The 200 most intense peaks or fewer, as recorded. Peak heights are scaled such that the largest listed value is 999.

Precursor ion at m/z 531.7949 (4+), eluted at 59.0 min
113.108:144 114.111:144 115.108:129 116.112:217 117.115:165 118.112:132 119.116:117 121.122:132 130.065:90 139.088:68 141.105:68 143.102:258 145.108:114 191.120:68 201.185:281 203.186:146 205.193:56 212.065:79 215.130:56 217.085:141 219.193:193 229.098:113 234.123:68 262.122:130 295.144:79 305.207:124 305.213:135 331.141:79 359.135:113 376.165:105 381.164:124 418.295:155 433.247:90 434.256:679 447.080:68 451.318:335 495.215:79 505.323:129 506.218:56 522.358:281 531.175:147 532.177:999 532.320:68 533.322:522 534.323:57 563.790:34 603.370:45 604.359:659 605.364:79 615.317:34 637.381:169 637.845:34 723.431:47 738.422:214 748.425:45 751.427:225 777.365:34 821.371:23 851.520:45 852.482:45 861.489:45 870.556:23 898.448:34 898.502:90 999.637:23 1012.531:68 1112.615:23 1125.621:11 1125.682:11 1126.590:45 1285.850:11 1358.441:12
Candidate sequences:
  (itraq8)-EVAFFNNFLTDAK(itraq8): very strong, 99%
Calculated monoisotopic mass: 2123.1513 Da
Error: -0.4 ppm
Share of listed intensity explained: 46%
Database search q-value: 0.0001
Order not shown by the fragments: V2-A3
Assigned peaks: 113.108 -> tag reporter, 114.111 -> tag reporter, 115.108 -> tag reporter, 116.112 -> tag reporter, 117.115 -> tag reporter, 118.112 -> tag reporter, 119.116 -> tag reporter, 121.122 -> tag reporter, 295.144 -> int FF, 305.213 -> whole tag, 434.256 -> b1, 451.318 -> y1, 505.323 -> a2, 522.358 -> y2, 604.359 -> b3, 605.364 -> b3 isotope, 637.381 -> y3, 723.431 -> a4, 738.422 -> y4, 751.427 -> b4, 851.520 -> y5, 898.502 -> b5, 1012.531 -> b6, 1112.615 -> y7, 1126.590 -> b7

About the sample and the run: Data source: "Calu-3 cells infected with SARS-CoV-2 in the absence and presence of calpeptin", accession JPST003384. organism=Homo sapiens. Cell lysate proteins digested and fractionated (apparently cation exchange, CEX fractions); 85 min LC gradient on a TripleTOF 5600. The sample: strain: Calu-3; material: cells. The digesting enzyme was trypsin. Measured on TripleTOF 5600.